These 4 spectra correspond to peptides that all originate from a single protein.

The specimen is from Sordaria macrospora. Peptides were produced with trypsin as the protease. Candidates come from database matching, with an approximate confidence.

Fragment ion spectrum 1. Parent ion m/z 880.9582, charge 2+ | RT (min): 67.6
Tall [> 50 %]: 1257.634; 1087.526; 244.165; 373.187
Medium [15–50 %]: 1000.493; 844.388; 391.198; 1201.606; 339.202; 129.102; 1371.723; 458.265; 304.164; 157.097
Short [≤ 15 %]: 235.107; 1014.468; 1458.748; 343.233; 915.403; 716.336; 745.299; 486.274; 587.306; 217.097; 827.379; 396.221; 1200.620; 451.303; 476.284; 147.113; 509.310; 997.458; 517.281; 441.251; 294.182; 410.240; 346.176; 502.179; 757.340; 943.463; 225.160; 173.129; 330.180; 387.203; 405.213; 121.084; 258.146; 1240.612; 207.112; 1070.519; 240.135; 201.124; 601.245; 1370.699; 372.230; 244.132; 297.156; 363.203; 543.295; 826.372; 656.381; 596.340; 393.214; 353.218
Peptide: GVFSIGLSGVQEEDVPK - 99%
Fragment assignments: y1 = 147.113; y2 = 244.165; y3 = 343.233; y4 = 458.265; y5 = 587.306; y6 = 716.336; y8 = 943.463; y9 = 1000.493; y10 = 1087.526; y11 = 1200.620; y12 = 1257.634; y13 = 1370.699; b2 = 157.097; b3 = 304.164; b4 = 391.198; y7-NH3 = 827.379; y12-NH3 = 1240.612; b4-H2O = 373.187; b5-H2O = 486.274; b6-H2O = 543.295; b7-H2O = 656.381; a2 = 129.102; a4 = 363.203; internal SI-CO = 173.129; internal SI = 201.124; internal FS-CO = 207.112; internal FS-H2O = 217.097; internal FS = 235.107; internal SIG-H2O = 240.135; internal SIG = 258.146; internal FSIG = 405.213; internal QEED = 502.179

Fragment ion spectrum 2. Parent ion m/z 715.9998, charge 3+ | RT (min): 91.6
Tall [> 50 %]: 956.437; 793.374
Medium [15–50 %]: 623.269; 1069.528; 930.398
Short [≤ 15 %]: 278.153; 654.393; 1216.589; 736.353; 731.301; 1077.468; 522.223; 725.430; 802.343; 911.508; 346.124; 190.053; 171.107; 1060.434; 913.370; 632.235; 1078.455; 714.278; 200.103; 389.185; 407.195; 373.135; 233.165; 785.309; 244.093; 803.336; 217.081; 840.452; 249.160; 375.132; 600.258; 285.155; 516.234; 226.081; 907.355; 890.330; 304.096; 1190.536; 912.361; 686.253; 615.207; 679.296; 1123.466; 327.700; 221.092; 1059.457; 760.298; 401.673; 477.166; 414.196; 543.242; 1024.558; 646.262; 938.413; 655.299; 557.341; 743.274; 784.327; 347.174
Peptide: AVNEEGMAQFLYGITDEMK - 99%
Fragment assignments: y2 = 278.153; y3 = 407.195; y4 = 522.223; y5 = 623.269; y6 = 736.353; y7 = 793.374; y8 = 956.437; y9 = 1069.528; y10 = 1216.589; b3 = 285.155; b4 = 414.196; b5 = 543.242; b6 = 600.258; b7 = 731.301; b8 = 802.343; b9 = 930.398; b10 = 1077.468; b11 = 1190.536; y3-H2O = 389.185; b7-NH3 = 714.278; b8-H2O = 784.327; b8-NH3 = 785.309; b9-NH3 = 913.370; b10-H2O = 1059.457; b10-NH3 = 1060.434; internal AQ = 200.103; internal TD = 217.081; internal YG = 221.092; internal NE-H2O = 226.081; internal NE = 244.093; internal TDE = 346.124; internal NEE = 373.135; internal TDEM = 477.166

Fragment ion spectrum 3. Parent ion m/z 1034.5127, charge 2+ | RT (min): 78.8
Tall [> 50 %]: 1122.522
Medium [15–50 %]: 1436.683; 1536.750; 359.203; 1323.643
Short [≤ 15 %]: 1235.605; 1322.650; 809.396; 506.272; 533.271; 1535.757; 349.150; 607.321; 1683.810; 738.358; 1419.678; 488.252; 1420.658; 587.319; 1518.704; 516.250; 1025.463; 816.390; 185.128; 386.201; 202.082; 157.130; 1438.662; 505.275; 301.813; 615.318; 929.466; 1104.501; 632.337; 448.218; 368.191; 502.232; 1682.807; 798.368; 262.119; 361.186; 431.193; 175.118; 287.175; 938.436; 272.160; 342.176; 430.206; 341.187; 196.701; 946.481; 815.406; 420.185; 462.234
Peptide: ALSNFVNSLPSEAMTFPSR - 99%
Fragment assignments: y1 = 175.118; y3 = 359.203; y4 = 506.272; y5 = 607.321; y6 = 738.358; y7 = 809.396; y8 = 938.436; y9 = 1025.463; y10 = 1122.522; y11 = 1235.605; y12 = 1322.650; y13 = 1436.683; y14 = 1535.757; y15 = 1682.807; b2 = 185.128; b3 = 272.160; b4 = 386.201; b5 = 533.271; b6 = 632.337; y3-H2O = 341.187; y3-NH3 = 342.176; y10-H2O = 1104.501; y14-NH3 = 1518.704; b4-H2O = 368.191; b5-NH3 = 516.250; b6-NH3 = 615.318; b8-H2O = 815.406; b8-NH3 = 816.390; b9-NH3 = 929.466; a5 = 505.275; internal SN = 202.082; internal NF = 262.119; internal SNF = 349.150; internal NFV = 361.186; internal SNFV = 448.218; internal LSNF = 462.234

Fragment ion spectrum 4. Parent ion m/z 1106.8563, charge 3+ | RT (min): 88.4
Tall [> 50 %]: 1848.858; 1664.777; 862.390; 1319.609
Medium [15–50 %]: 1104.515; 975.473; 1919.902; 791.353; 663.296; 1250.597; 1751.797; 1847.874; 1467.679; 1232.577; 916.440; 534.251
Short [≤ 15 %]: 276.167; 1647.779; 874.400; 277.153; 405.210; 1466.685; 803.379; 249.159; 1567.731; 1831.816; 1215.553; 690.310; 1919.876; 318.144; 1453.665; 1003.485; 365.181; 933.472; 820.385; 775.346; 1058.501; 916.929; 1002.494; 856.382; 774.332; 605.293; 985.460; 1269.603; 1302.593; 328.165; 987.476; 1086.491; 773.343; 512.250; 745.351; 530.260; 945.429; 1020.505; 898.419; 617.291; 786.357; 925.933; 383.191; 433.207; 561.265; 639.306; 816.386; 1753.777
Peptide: YLVNDNTLSFTMAPSPTFSQELAQEEETR - 99%
Fragment assignments: y2 = 276.167; y3 = 405.210; y4 = 534.251; y5 = 663.296; y6 = 791.353; y7 = 862.390; y8 = 975.473; y9 = 1104.515; y10 = 1232.577; y11 = 1319.609; y12 = 1466.685; y14 = 1664.777; y16 = 1848.858; y17 = 1919.902; b2 = 277.153; b5 = 605.293; b7 = 820.385; b8 = 933.472; b9 = 1020.505; b14 = 1567.731; y6-H2O = 773.343; y6-NH3 = 774.332; y10-NH3 = 1215.553; y11-NH3 = 1302.593; y16-NH3 = 1831.816; b8-NH3 = 916.440; b9-H2O = 1002.494; b11-H2O = 1250.597; b13-NH3 = 1453.665; a2 = 249.159; internal PSPT = 383.191; internal SPTF = 433.207; internal PSPTF = 530.260; internal PTFSQ = 561.265; internal PSPTFS = 617.291; internal PTFSQE = 690.310; y12+i = 1467.679

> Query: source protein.
Presequence protease, mitochondrial (SMACR_03968, A0A8S9A362).

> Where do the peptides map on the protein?
GVFSIGLSGVQEEDVPK (374-390), YLVNDNTLSFTMAPSPTFSQELAQEEETR (478-506), ALSNFVNSLPSEAMTFPSR (792-810), AVNEEGMAQFLYGITDEMK (935-953).

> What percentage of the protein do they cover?
Out of 1012 residues, 84; that is 8%.